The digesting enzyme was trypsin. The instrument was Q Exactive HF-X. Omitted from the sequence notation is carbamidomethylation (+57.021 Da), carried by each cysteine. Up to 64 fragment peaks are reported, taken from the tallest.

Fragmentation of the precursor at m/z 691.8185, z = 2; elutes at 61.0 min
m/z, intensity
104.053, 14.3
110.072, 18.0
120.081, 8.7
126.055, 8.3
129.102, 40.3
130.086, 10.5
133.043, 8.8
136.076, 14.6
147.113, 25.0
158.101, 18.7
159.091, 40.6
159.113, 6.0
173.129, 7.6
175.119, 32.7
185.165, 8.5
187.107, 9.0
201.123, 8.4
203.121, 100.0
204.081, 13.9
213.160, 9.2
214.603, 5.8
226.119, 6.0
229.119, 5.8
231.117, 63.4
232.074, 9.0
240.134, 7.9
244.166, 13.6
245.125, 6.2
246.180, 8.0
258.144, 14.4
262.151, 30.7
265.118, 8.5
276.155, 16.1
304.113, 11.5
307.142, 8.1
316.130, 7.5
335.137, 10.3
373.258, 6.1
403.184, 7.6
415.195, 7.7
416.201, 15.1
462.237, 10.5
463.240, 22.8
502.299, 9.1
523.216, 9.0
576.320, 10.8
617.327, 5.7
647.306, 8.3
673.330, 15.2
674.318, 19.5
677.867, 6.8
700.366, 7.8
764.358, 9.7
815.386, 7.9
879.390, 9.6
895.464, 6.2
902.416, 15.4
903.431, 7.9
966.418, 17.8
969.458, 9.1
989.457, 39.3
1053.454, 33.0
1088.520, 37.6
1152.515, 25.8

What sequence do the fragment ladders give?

Converting the precursor at m/z 691.8185 (2+) to neutral mass gives 1381.622 Da.

y ladder (C-terminus first), start = water + proton (19.018):
y1 175.119: +156.101 = R
y3 373.258: +198.139 = possibly V + V
y4 502.299: +129.041 = E
y5 617.327: +115.028 = D
y6 764.358: +147.031 = M(+15.99)
y7 879.390: +115.032 = D
y8 966.418: +87.028 = S
y9 1053.454: +87.036 = S
y10 1152.515: +99.061 = V
From the final y ion to the full peptide (MH+): 230.11 = tentatively M + V, order unknown

Result: {230.11}VSSDM[Oxidation]DE{198.139}R, incomplete where a mass is shown.

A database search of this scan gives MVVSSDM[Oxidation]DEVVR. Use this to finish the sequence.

MV weighs 230.109, for the gap of 230.11.
VV weighs 198.137, for the gap of 198.139.
Total: 1381.622 Da calculated, 1381.622 Da from the precursor.

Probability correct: 0.99
Fragment ions: 104.053 is imm M, 175.119 is y1, 203.121 is a2, 231.117 is b2, 373.258 is y3, 502.299 is y4, 617.327 is y5, 700.366 is y6-CH4SO, 764.358 is y6, 815.386 is y7-CH4SO, 879.390 is y7, 966.418 is y8, 989.457 is y9-CH4SO, 1053.454 is y9, 1088.520 is y10-CH4SO, 1152.515 is y10